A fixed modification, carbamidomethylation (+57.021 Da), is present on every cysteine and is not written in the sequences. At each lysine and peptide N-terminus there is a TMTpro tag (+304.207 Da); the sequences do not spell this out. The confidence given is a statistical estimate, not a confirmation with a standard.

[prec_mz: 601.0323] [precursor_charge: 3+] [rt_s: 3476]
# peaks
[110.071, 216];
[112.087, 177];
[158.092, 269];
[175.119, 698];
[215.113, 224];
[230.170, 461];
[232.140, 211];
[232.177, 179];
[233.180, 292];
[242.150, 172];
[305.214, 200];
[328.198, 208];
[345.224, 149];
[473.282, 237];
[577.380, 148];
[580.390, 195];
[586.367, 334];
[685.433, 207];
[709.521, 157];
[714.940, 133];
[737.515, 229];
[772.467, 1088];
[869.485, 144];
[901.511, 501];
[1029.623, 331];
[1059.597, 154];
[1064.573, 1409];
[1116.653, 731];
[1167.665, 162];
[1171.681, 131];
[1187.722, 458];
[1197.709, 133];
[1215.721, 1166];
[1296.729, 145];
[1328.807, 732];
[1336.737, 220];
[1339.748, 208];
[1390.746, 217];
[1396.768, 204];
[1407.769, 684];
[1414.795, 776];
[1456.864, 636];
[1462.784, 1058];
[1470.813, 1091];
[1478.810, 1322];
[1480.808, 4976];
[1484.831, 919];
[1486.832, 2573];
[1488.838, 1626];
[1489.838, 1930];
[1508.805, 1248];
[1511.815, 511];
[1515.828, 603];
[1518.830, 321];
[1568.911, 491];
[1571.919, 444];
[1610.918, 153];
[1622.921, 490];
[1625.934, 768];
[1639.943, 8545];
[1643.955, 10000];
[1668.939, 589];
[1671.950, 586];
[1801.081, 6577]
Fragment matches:
mz,ion
175.119,y(1)
232.140,y(2)
345.224,y(3)
473.282,y(4)
586.367,y(5)
685.433,y(6)
772.467,y(7)
901.511,y(8)
1064.573,y(9)
737.515,b(1)
1029.623,b(3)
1116.653,b(4)
1215.721,b(5)
1328.807,b(6)
1456.864,b(7)
158.092,y(1)-NH3
215.113,y(2)-NH3
328.198,y(3)-NH3
1197.709,b(5)-H2O
709.521,a(1)
1187.722,a(5)
1801.081,prec
112.087,imm R-NH3
305.214,whole tag
Plausible peptides:
1. KYESVLQLGR (99%)
Modified residues: only the fixed ones
Formula: C69[13C]14H139N17[15N]4O22
Monoisotopic mass: 1800.0755 Da
Precursor mass error: -0.2 ppm
Intensity explained: 27%
Bond coverage: 9 of 9
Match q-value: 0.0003
From protein: Arfaptin-2 (Arfip2, Q6AY65)
Residues: 139-148
Species: Rattus norvegicus
Order not fixed by the main ion series: none

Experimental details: The origin of the sample is Rattus norvegicus. Recorded for this sample: material: hippocampus; time: aged (70 weeks old at start); tmt mix: ethanol gavage and water gavage rats; fraction: 15. The protein sample was treated with trypsin for digestion. The mass spectrometer used for acquisition was Q Exactive HF.